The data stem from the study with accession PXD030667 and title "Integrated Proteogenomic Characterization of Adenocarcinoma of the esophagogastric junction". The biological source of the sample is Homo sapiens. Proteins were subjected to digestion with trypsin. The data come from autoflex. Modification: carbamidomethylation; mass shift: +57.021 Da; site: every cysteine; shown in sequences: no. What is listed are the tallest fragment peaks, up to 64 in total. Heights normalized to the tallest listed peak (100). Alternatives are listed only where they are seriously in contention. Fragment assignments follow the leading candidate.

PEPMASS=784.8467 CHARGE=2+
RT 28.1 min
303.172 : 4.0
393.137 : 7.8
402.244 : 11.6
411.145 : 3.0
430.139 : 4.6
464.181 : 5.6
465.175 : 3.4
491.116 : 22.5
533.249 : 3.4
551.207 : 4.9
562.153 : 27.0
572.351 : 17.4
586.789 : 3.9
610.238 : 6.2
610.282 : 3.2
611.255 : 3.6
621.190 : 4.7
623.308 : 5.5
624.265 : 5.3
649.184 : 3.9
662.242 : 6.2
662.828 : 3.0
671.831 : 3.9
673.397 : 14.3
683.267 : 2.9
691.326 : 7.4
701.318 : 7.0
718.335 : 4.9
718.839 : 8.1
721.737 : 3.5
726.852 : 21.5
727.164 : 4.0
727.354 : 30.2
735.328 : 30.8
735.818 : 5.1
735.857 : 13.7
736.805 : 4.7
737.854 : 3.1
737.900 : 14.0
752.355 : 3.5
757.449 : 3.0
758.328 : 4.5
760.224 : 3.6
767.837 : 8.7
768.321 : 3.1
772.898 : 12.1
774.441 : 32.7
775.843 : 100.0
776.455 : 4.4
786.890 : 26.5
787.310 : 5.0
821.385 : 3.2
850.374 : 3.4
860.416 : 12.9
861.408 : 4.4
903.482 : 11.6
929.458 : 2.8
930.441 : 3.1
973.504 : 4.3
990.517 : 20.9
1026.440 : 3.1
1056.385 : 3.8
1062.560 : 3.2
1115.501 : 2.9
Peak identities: 303.172 y2, 402.244 y3, 572.351 y5, 673.397 y6, 774.441 y7, 903.482 y8, 990.517 y9, 623.308 y12-H3PO4(2+), 671.831 y13-H3PO4(2+), 491.116 b4-NH3, 562.153 b5-NH3, 649.184 b6-NH3, 735.857 prec-H3PO4(2+), 775.843 prec-H2O(2+)
Sequence: QPS(+79.97)DASETTGLVQR 0.99
Modified residues: phosphorylation on S3; Formula: C60H102N19O28P; Theoretical neutral mass: 1567.6879 Da; Error: -5.8 ppm; Cleavages seen: 7 of 13; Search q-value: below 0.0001; Species: Homo sapiens; Neutral mass: 1567.679 Da